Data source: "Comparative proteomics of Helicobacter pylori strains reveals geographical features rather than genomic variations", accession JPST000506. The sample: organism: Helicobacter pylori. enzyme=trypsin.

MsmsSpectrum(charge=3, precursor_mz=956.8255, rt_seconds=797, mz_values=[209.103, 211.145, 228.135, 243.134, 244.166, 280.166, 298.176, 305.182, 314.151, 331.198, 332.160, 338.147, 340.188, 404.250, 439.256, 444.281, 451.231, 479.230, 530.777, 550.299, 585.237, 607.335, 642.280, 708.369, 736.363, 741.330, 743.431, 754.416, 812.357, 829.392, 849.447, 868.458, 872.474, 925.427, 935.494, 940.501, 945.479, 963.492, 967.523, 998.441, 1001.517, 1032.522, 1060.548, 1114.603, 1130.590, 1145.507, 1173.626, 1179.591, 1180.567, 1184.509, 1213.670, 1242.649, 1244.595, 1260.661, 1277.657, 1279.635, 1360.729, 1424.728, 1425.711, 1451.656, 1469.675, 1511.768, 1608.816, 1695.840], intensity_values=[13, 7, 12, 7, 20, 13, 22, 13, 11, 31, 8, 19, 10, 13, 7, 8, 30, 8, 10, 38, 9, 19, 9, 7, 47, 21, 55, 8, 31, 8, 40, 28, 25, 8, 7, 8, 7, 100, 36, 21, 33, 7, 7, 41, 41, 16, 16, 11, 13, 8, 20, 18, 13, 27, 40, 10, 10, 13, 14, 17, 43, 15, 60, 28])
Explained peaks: {"y2": 244.166, "y3": 331.198, "y4": 444.281, "y6": 754.416, "y7": 868.458, "y8": 967.523, "y9": 1130.590, "y10": 1277.657, "y11": 1424.728, "y12": 1511.768, "y13": 1608.816, "y14": 1695.840, "b2": 209.103, "b3": 338.147, "b4": 451.231, "b5": 550.299, "b7": 736.363, "b8": 849.447, "b9": 963.492, "b10": 1060.548, "b10++": 530.777, "b11": 1173.626, "b12": 1260.661, "y17-H2O++": 1001.517, "b9-H2O": 945.479, "b12-H2O": 1242.649, "a7": 708.369, "a9": 935.494, "internal PL": 211.145, "internal IN": 228.135, "internal EL": 243.134, "internal PLS-H2O": 280.166, "internal PLS": 298.176, "internal PSF-H2O": 314.151, "internal PSF": 332.160, "internal PSFF": 479.230}
Potential peptides:
1) AHELVGEINPLSPSFFYVNFYLSPK (prob. 50%)
2) AHEIVGEINPLSPSFFYVNFYLSPK (prob. 50%)